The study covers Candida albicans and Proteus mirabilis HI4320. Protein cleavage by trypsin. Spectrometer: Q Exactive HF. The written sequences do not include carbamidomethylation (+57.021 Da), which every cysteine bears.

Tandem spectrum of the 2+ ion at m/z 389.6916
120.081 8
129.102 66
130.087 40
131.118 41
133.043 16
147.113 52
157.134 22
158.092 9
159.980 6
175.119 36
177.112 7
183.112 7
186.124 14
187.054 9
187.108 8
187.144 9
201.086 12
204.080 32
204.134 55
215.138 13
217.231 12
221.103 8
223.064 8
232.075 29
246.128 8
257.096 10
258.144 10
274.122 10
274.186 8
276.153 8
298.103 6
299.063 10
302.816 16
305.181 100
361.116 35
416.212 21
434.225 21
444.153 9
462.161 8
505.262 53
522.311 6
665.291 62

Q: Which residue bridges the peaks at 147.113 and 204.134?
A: The match is glycine (G): gap 57.021, residue mass 57.021.

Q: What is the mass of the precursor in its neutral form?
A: 777.369 Da, the result of (m/z minus 1.00728) times 2.

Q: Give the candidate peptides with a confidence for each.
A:
#1 ICAETGK 99%

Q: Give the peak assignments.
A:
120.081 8 ?
129.102 66 y1-H2O
130.087 40 y1-NH3
131.118 41 ?
133.043 16 imm. C(cam)
147.113 52 y1
157.134 22 ?
158.092 9 ?
159.980 6 ?
175.119 36 ?
177.112 7 ?
183.112 7 ?
186.124 14 y2-H2O
187.054 9 ?
187.108 8 y2-NH3
187.144 9 ?
201.086 12 internal AE
204.080 32 internal CA-CO
204.134 55 y2
215.138 13 ?
217.231 12 ?
221.103 8 ?
223.064 8 ?
232.075 29 internal CA
246.128 8 a2
257.096 10 ?
258.144 10 ?
274.122 10 b2
274.186 8 ?
276.153 8 ?
298.103 6 ?
299.063 10 ?
302.816 16 ?
305.181 100 y3
361.116 35 internal CAE
416.212 21 y4-H2O
434.225 21 y4
444.153 9 ?
462.161 8 ?
505.262 53 y5
522.311 6 ?
665.291 62 y6

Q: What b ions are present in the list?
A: b2.

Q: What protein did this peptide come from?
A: Aspartate ammonia-lyase (aspA, B4EXE5, Proteus mirabilis), residues 430 to 436.